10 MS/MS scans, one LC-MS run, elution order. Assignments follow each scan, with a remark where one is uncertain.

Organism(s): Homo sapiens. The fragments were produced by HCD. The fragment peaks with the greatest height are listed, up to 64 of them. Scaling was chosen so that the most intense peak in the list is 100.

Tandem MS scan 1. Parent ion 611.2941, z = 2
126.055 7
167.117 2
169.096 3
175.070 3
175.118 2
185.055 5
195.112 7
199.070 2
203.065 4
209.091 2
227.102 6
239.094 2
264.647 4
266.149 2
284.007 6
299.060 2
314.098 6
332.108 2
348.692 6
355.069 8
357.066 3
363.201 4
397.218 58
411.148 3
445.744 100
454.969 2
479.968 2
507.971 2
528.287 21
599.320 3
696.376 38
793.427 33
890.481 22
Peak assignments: 175.118 [y1], 528.287 [y5], 599.320 [y6], 696.376 [y7], 348.692 [y7^2], 793.427 [y8], 397.218 [y8^2], 890.481 [y9], 445.744 [y9^2], 203.065 [b2], 332.108 [b3], 185.055 [b2-18], 314.098 [b3-18], 411.148 [b4-18], 175.070 [a2], 167.117 [internal PP-28], 169.096 [internal PA], 195.112 [internal PP], 209.091 [internal EP-18], 227.102 [internal EP], 266.149 [internal PPA], 363.201 [internal PPPA]
First choice: DSEPPPAPGAQR
Confidence in the match: 99%
Elemental formula: C51H80N16O19; Precursor mass error: -4.0 ppm; Taxon: Homo sapiens; Measured neutral mass: 1220.574 Da; Order taken from the database: D1-S2, P8-Q11

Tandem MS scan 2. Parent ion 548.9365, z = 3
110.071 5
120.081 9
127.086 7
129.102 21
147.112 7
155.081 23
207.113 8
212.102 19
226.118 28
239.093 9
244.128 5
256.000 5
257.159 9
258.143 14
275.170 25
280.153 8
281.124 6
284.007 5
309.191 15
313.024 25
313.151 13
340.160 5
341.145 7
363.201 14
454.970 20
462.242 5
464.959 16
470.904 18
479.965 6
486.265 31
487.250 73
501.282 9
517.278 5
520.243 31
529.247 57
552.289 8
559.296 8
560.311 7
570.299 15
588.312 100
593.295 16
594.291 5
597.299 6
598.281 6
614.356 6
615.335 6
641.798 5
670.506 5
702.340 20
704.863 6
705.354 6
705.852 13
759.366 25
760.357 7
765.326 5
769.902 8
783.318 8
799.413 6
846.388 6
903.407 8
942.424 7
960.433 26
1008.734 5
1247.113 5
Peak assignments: 147.112 [y1], 275.170 [y2], 487.250 [y4], 244.128 [y4^2], 702.340 [y6], 759.366 [y7], 846.388 [y8], 903.407 [y9], 960.433 [y10], 529.247 [y11^2], 641.798 [y14^2], 363.201 [b3], 517.278 [b5], 588.312 [b6], 799.413 [b9], 129.102 [y1-18], 257.159 [y2-18], 258.143 [y2-17], 598.281 [y5-17], 942.424 [y10-18], 520.243 [y11-18^2], 570.299 [b6-18], 127.086 [internal PG-28], 155.081 [internal PG], 212.102 [internal PGG], 226.118 [internal QP], 313.151 [internal SQP], 341.145 [internal QPN[Deamidated]], 120.081 [imm. F]
First choice: KFSPGAPGGSGSQPN[Deamidated]QK
Confidence in the match: 99%
Elemental formula: C70H109N21O25; Precursor mass error: -1.6 ppm; Taxon: Homo sapiens; Measured neutral mass: 1643.788 Da; Order taken from the database: K1-S3, P4-G5, S12-Q13, P14-N15

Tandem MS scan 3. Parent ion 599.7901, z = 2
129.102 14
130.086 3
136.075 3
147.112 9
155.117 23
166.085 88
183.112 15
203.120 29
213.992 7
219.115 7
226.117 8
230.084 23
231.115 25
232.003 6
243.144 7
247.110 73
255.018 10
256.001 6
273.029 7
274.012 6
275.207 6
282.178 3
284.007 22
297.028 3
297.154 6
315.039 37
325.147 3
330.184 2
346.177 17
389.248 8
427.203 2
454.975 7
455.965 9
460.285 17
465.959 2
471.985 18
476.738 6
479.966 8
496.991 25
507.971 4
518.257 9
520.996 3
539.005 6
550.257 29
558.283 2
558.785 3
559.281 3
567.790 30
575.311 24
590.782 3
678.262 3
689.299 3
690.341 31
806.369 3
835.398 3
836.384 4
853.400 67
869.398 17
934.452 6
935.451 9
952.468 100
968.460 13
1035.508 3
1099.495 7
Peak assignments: 147.112 [y1], 275.207 [y2], 389.248 [y3], 460.285 [y4], 575.311 [y5], 690.341 [y6], 853.400 [y7], 427.203 [y7^2], 952.468 [y8], 476.738 [y8^2], 1099.495 [y9], 550.257 [y9^2], 247.110 [b2], 346.177 [b3], 129.102 [y1-18], 130.086 [y1-17], 558.283 [y5-17], 835.398 [y7-18], 934.452 [y8-18], 1035.508 [y9-64], 518.257 [y9-64^2], 183.112 [b2-64], 282.178 [b3-64], 219.115 [a2], 567.790 [prec-64^2], 590.782 [prec-18^2], 243.144 [internal NK], 136.075 [imm. Y]
First choice: VM[Oxidation]VYDDANKK
Confidence in the match: 99%
Elemental formula: C51H83N13O18S; Precursor mass error: -3.6 ppm; Taxon: Homo sapiens; Measured neutral mass: 1197.566 Da; Order taken from the database: none

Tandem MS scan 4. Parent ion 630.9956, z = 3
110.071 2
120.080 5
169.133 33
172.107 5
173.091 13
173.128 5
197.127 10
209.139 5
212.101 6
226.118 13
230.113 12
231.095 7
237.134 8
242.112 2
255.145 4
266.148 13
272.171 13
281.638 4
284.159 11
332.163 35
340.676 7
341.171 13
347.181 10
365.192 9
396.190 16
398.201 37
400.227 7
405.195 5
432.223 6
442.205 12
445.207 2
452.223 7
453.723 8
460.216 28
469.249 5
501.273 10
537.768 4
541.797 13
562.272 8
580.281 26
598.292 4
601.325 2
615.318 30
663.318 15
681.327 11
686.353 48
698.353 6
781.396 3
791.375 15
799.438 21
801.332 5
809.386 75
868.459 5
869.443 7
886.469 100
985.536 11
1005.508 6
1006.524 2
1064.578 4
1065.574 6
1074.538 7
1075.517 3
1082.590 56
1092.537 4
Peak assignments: 272.171 [y2], 400.227 [y3], 501.273 [y4], 615.318 [y5], 686.353 [y6], 799.438 [y7], 886.469 [y8], 985.536 [y9], 1082.590 [y10], 541.797 [y10^2], 237.134 [b2], 365.192 [b3], 452.223 [b4], 580.281 [b5], 681.327 [b6], 341.171 [b6^2], 809.386 [b7], 405.195 [b7^2], 453.723 [b8^2], 1005.508 [b9], 1092.537 [b10], 255.145 [y2-17], 598.292 [y5-17], 868.459 [y8-18], 869.443 [y8-17], 1064.578 [y10-18], 347.181 [b3-18], 562.272 [b5-18], 281.638 [b5-18^2], 663.318 [b6-18], 332.163 [b6-18^2], 791.375 [b7-18], 396.190 [b7-18^2], 445.207 [b8-17^2], 1075.517 [b10-17], 537.768 [b10-18^2], 209.139 [a2], 781.396 [a7], 169.133 [internal PV-28], 197.127 [internal PV], 212.101 [internal QT-18], 226.118 [internal QP], 230.113 [internal QT], 266.148 [internal PVS-18], 284.159 [internal PVS], 110.071 [imm. H], 1065.574 [y10-18 iso1]
First choice: HVQSQTQPVSLANTQPR
Confidence in the match: 99%
Elemental formula: C79H131N27O27; Precursor mass error: -3.1 ppm; Taxon: Homo sapiens; Measured neutral mass: 1889.965 Da; Order taken from the database: H1-V2, P16-R17

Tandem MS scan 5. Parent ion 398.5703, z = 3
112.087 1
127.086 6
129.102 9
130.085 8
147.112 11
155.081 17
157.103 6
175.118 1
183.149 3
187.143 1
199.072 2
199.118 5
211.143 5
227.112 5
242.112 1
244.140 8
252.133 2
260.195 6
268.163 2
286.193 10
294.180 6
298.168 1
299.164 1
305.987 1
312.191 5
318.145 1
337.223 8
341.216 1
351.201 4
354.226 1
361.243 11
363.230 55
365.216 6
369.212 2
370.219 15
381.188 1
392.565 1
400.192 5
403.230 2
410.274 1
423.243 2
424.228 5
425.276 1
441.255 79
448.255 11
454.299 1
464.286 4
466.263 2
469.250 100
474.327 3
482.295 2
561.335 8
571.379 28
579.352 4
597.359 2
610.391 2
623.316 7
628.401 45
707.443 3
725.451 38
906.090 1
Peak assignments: 147.112 [y1], 260.195 [y2], 361.243 [y3], 474.327 [y4], 571.379 [y5], 286.193 [y5^2], 628.401 [y6], 725.451 [y7], 363.230 [y7^2], 244.140 [b2], 469.250 [b5], 129.102 [y1-18], 130.085 [y1-17], 610.391 [y6-18], 707.443 [y7-18], 354.226 [y7-18^2], 227.112 [b2-17], 381.188 [b4-17], 441.255 [a5], 392.565 [prec-18^3], 127.086 [internal PG-28], 155.081 [internal PG], 183.149 [internal PL-28], 211.143 [internal PL], 242.112 [internal SPG], 252.133 [internal PGP], 268.163 [internal GPL], 294.180 [internal PLT-18], 312.191 [internal PLT], 365.216 [internal PGPL], 369.212 [internal GPLT], 425.276 [internal PLTL], 466.263 [internal PGPLT], 579.352 [internal PGPLTL], 112.087 [imm. R-17]
First choice: RSPGAPGPLTLK
Confidence in the match: 99%
Elemental formula: C53H92N16O15; Precursor mass error: -3.1 ppm; Taxon: Homo sapiens; Measured neutral mass: 1192.689 Da; Order taken from the database: R1-S2, P3-A5

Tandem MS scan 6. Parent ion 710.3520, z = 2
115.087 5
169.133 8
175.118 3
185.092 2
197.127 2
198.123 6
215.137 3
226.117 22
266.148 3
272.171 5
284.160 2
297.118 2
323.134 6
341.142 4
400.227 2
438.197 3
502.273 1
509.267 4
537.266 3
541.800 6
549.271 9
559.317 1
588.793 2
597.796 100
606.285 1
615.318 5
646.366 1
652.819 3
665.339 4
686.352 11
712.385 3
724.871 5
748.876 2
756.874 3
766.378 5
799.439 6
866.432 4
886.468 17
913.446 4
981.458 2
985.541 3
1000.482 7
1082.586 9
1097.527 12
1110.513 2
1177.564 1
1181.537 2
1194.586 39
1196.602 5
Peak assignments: 175.118 [y1], 502.273 [y4], 665.339 [y5], 766.378 [y6], 913.446 [y7], 1000.482 [y8], 1097.527 [y9], 549.271 [y9^2], 1194.586 [y10], 597.796 [y10^2], 226.117 [b2], 1177.564 [y10-17], 588.793 [y10-18^2], 652.819 [y11-18^2], 198.123 [a2], 185.092 [internal PS]
First choice: PQPPSFTYAQQR
Confidence in the match: 99%
Elemental formula: C64H94N18O19; Precursor mass error: -3.4 ppm; Taxon: Homo sapiens; Measured neutral mass: 1418.689 Da; Order taken from the database: P1-Q2, A9-Q11

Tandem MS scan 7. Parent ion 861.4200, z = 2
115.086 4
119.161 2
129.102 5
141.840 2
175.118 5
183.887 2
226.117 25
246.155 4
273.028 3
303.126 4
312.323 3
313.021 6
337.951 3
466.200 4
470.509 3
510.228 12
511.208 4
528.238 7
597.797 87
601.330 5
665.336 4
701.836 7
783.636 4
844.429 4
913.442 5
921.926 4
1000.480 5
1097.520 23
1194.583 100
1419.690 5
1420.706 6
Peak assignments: 175.118 [y1], 665.336 [y5], 913.442 [y7], 1000.480 [y8], 1097.520 [y9], 1194.583 [y10], 597.797 [y10^2], 1419.690 [y12], 303.126 [b4], 528.238 [b6], 701.836 [y12-17^2], 510.228 [b6-18], 511.208 [b6-17], 226.117 [internal PQ]
First choice: GTGSPQPPSFTYAQQR
Confidence in the match: 90%
Elemental formula: C75H112N22O25; Precursor mass error: +5.0 ppm; Taxon: Homo sapiens; Measured neutral mass: 1720.825 Da; Order taken from the database: G1-S4, P5-Q6, F10-T11, Y12-Q15

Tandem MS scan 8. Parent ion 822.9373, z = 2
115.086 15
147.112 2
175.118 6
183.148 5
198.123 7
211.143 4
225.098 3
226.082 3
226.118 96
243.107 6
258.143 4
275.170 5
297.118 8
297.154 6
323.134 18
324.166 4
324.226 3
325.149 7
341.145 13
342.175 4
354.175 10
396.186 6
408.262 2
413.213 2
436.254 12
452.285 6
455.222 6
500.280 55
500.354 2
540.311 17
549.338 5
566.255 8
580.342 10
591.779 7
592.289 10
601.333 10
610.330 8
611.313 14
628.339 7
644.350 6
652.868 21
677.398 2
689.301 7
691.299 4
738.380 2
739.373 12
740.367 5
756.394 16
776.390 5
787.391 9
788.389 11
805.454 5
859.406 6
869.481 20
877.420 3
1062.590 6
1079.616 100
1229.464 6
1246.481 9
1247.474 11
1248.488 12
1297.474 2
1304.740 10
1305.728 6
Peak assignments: 147.112 [y1], 275.170 [y2], 500.280 [y4], 628.339 [y5], 756.394 [y6], 869.481 [y7], 1079.616 [y9], 540.311 [y9^2], 652.868 [y11^2], 341.145 [b3], 566.255 [b5], 776.390 [b7], 258.143 [y2-17], 611.313 [y5-17], 739.373 [y6-17], 1062.590 [y9-17], 644.350 [y11-17^2], 323.134 [b3-18], 183.148 [internal PL-28], 198.123 [internal QP-28], 211.143 [internal PL], 226.118 [internal QP], 324.226 [internal PLL], 354.175 [internal QPQ], 436.254 [internal PQPL], 452.285 [internal QPLL], 455.222 [internal TQPQ], 549.338 [internal PQPLL], 580.342 [internal PLLQQ], 677.398 [internal PQPLLQ]
First choice: [Gln->pyro-Glu]-QTQPQPLLQQPQQK
Confidence in the match: 99%
Elemental formula: C72H117N21O23; Precursor mass error: -1.9 ppm; Taxon: Homo sapiens; Measured neutral mass: 1643.860 Da; Order taken from the database: Q1-Q3, P4-Q5, P6-L7, P11-Q12

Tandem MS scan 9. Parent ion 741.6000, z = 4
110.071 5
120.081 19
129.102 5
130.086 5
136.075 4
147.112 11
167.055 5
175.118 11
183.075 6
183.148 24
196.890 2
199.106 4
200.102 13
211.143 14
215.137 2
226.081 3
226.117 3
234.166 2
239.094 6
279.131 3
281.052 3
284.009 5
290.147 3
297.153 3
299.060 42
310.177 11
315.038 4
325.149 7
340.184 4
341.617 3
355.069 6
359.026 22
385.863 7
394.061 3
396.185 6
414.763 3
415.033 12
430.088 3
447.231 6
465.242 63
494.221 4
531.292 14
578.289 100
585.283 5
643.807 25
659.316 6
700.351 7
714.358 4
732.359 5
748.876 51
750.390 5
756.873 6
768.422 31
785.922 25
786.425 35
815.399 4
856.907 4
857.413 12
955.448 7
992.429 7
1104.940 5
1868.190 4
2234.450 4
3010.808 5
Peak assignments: 175.118 [y1], 465.242 [y8^2], 578.289 [y10^2], 385.863 [y10^3], 643.807 [y11^2], 700.351 [y12^2], 748.876 [y13^2], 856.907 [y15^2], 815.399 [y7-17], 120.081 [b2-18^2], 183.148 [internal PI-28], 211.143 [internal PI], 340.184 [internal EPI], 136.075 [imm. Y], 857.413 [y15^2 iso1]
First choice: KQYAPRC[Carbamidomethyl]SVC[Carbamidomethyl]SEPIMPEPGRDETVR picked at isotope +1
Confidence in the match: 55%
Lower-ranked matches: KQ[Deamidated]YAPRC[Carbamidomethyl]SVC[Carbamidomethyl]SEPIMPEPGRDETVR, probability 35%
Either deamidation, or the instrument picked a heavier isotope.
Taxon: Homo sapiens; Measured neutral mass: 2962.371 Da (M+1 peak)

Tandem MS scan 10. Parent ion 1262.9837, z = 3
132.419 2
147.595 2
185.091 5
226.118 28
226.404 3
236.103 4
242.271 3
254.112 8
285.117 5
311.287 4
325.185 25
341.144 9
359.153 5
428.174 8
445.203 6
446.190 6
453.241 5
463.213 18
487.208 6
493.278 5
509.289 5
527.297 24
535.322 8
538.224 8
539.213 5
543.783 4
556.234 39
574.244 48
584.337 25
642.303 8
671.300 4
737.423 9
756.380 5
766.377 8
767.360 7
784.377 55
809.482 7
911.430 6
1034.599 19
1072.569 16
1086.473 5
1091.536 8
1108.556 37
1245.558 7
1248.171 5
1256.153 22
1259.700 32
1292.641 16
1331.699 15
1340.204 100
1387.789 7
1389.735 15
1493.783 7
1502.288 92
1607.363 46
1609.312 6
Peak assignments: 584.337 [y5], 809.482 [y7], 1034.599 [y9], 1259.700 [y11], 1387.789 [y12], 1256.153 [y22^2], 1340.204 [y24^2], 1389.735 [y25^2], 1502.288 [y27^2], 1607.363 [y29^2], 185.091 [b2], 359.153 [b4], 446.190 [b5], 574.244 [b6], 671.300 [b7], 784.377 [b8], 1108.556 [b11], 509.289 [y9-17^2], 1331.699 [y24-17^2], 1493.783 [y27-17^2], 254.112 [b3-18], 341.144 [b4-18], 428.174 [b5-18], 556.234 [b6-18], 766.377 [b8-18], 767.360 [b8-17], 1091.536 [b11-17], 756.380 [a8], 226.118 [internal QP], 325.185 [internal PQV], 445.203 [internal QSQT], 453.241 [internal VQPQ], 493.278 [internal PQVPA], 535.322 [internal PLPQV]
First choice: SPSSSQPLPQVPAPAQSQTQFHVQPQPQPKPQVQL
Confidence in the match: 90%
Elemental formula: C168H264N48O52; Precursor mass error: -5.2 ppm; Taxon: Homo sapiens; Measured neutral mass: 3785.929 Da; Order taken from the database: S1-P2, P9-Q10, P12-A13, P14-V23, P25-Q26, P27-Q28, P29-K30, P31-L35